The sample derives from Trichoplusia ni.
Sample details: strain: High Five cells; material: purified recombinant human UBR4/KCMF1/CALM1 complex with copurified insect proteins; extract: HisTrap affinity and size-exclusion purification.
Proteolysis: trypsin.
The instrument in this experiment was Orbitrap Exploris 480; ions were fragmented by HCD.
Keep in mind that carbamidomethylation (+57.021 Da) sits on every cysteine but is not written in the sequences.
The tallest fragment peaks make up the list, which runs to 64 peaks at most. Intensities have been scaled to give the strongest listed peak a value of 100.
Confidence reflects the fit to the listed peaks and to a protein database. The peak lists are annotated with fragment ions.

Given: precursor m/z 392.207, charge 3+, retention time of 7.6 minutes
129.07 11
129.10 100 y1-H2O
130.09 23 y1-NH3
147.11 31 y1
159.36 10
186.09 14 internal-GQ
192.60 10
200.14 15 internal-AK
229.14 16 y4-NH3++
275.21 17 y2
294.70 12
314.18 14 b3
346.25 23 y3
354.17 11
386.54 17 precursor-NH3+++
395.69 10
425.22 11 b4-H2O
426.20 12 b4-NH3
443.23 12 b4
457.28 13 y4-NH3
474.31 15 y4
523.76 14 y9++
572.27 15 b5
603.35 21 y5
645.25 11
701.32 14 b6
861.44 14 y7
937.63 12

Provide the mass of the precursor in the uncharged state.
That works out to 1173.599 Da: (m/z − 1.00728) × 3.

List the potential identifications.
KGQEEEQAKK
Conf.: 99%
Close rivals: none